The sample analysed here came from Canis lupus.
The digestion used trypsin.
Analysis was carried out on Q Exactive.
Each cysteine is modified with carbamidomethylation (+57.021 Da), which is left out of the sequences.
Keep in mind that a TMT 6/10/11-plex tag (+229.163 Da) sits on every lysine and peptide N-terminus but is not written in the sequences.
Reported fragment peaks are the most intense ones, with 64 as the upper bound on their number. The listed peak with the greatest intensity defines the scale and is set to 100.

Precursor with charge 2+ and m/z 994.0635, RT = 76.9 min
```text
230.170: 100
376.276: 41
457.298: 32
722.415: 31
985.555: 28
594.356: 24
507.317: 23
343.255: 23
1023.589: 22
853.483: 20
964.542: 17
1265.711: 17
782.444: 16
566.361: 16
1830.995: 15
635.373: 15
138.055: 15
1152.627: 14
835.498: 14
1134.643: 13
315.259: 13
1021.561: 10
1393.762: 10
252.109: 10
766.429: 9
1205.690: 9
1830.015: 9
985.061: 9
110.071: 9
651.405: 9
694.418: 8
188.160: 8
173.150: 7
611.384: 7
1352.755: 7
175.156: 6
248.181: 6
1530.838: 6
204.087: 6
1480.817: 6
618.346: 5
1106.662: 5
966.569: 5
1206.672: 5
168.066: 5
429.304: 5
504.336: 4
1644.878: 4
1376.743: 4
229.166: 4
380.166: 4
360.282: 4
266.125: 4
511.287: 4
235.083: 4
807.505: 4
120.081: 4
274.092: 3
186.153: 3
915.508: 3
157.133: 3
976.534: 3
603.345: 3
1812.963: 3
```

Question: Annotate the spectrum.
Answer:
| m/z | ion |
|---|---|
| 376.28 | y1 |
| 507.32 | y2 |
| 635.37 | y3 |
| 782.44 | y4 |
| 853.48 | y5 |
| 966.57 | y6 |
| 1023.59 | y7 |
| 1152.63 | y8 |
| 1265.71 | y9 |
| 1393.76 | y10 |
| 1530.84 | y11 |
| 1644.88 | y12 |
| 343.26 | b1 |
| 457.30 | b2 |
| 594.36 | b3 |
| 722.42 | b4 |
| 835.50 | b5 |
| 964.54 | b6 |
| 1021.56 | b7 |
| 511.29 | b7^2+ |
| 1134.64 | b8 |
| 1205.69 | b9 |
| 603.35 | b9^2+ |
| 1352.76 | b10 |
| 1480.82 | b11 |
| 618.35 | y3-NH3 |
| 1376.74 | y10-NH3 |
| 315.26 | a1 |
| 429.30 | a2 |
| 566.36 | a3 |
| 694.42 | a4 |
| 807.51 | a5 |
| 985.06 | parent-H2O^2+ |
| 985.56 | parent-NH3^2+ |
| 252.11 | int NH |
| 266.13 | int HQ |
| 380.17 | int NHQ |
| 110.07 | Imm-H |
| 120.08 | Imm-F |
| 230.17 | intact tag |

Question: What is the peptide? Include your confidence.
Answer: LNHQLEGLAFQMK (confidence 99%)

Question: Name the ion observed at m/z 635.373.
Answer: m/z 635.373 is due to y3, that is, the last 3 residues (QMK), charge 1+.

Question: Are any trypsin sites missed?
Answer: None present.